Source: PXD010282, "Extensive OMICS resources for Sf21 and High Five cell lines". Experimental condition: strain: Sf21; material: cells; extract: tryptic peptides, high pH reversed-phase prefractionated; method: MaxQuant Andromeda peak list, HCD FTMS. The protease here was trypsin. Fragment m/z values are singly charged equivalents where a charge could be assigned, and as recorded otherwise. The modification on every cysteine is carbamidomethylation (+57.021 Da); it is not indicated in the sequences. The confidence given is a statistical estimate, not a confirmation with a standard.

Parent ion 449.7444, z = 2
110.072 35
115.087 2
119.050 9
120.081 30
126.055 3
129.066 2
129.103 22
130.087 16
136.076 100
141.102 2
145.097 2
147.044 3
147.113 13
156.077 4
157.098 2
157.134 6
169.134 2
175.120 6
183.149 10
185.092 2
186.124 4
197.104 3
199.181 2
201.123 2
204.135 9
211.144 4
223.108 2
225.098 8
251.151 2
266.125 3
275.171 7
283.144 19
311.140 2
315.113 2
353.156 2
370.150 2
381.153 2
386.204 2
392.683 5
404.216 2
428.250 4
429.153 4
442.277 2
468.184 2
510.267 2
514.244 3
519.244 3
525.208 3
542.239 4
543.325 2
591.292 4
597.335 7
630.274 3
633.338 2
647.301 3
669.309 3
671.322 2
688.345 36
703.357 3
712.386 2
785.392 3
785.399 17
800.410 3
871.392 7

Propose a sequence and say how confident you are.
IPPGCNLK
Chance of being right: 95%

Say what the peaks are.
| m/z | ion |
|---|---|
| 129.103 | y1-H2O |
| 130.087 | y1-NH3 |
| 147.113 | y1 |
| 183.149 | a2 |
| 211.144 | b2 |
| 315.113 | internal-PGC |
| 429.153 | internal-PGCN |
| 542.239 | internal-PGCNL |
| 591.292 | y5 |
| 671.322 | y6-NH3 |
| 688.345 | y6 |
| 785.399 | y7 |

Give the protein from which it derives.
Mothers against decapentaplegic homolog (LOC118279647, A0A2H1VIR2, Spodoptera frugiperda), residues 370 to 377 (shared; other genes: 1).

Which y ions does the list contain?
y1, y5, y6 and y7.